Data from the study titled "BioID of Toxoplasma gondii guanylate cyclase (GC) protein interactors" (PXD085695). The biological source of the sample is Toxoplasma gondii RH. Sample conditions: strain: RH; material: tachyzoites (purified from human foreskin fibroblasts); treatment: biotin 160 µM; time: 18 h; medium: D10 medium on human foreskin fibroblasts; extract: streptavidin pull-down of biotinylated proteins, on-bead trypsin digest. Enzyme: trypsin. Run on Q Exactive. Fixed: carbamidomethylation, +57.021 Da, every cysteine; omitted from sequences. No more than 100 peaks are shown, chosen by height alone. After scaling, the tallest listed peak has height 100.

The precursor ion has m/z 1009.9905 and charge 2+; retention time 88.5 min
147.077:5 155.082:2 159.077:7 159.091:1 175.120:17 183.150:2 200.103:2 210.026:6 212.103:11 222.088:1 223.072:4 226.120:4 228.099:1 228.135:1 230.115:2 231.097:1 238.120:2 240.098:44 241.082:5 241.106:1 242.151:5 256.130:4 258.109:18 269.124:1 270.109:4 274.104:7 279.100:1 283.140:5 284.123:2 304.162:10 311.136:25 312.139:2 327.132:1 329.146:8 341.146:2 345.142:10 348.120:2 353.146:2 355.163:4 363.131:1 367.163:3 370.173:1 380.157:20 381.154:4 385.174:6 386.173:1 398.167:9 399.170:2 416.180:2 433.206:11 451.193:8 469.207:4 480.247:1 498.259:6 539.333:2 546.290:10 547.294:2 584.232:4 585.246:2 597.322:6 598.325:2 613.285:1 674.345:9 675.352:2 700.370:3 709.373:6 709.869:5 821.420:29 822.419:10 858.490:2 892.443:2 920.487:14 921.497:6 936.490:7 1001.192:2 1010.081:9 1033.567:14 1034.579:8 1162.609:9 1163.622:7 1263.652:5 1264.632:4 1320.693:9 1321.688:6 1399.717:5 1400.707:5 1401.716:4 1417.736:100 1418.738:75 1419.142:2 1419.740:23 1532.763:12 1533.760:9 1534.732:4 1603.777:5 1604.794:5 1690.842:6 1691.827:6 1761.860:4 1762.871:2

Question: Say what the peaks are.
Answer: 175.120 [y1], 304.162 [y2], 433.206 [y3], 546.290 [y4], 674.345 [y5], 821.420 [y6], 920.487 [y7], 1033.567 [y8], 1162.609 [y9], 1263.652 [y10], 1320.693 [y11], 1417.736 [y12], 709.373 [y12++], 1532.763 [y13], 1690.842 [y15], 1761.860 [y16], 258.109 [b2], 329.146 [b3], 416.180 [b4], 1399.717 [y12-H2O], 1400.707 [y12-NH3], 700.370 [y12-H2O++], 240.098 [b2-H2O], 241.082 [b2-NH3], 311.136 [b3-H2O], 398.167 [b4-H2O], 469.207 [b5-H2O], 584.232 [b6-H2O], 230.115 [a2], 155.082 [PG internal], 159.077 [AS internal], 200.103 [QA internal], 231.097 [TE internal], 238.120 [PGT-H2O internal], 242.151 [QI internal], 256.130 [PGT internal], 270.109 [DPG internal], 274.104 [SAD internal], 284.123 [ADP internal], 341.146 [ADPG internal], 345.142 [ASAD internal], 385.174 [PGTE internal], 498.259 [PGTEL internal], 597.322 [PGTELV internal], 312.139 [b3-H2O M+1], 399.170 [b4-H2O M+1], 547.294 [y4 M+1], 598.325 [PGTELV internal M+1], 675.352 [y5 M+1], 709.869 [y12++ M+1], 822.419 [y6 M+1], 921.497 [y7 M+1], 1034.579 [y8 M+1], 1163.622 [y9 M+1], 1321.688 [y11 M+1], 1401.716 [y12-NH3 M+1], 1418.738 [y12 M+1], 1419.740 [y12 M+2], 1533.760 [y13 M+1], 1762.871 [y16 M+1]

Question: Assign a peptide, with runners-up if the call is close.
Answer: EQASADPGTELVFQIEER
P(correct): 99%

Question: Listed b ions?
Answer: b2, b3 and b4.

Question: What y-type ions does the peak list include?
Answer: y1, y2, y3, y4, y5, y6, y7, y8, y9, y10, y11, y12, y13, y15 and y16.

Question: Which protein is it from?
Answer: Histidine--tRNA ligase, cytoplasmic (TGVEG_280600, V4ZDJ3), residues 572 to 589 (other genes whose proteins hold it: 1).

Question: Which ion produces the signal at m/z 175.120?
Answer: m/z 175.120 is y1: the last residue (R), charge 1+.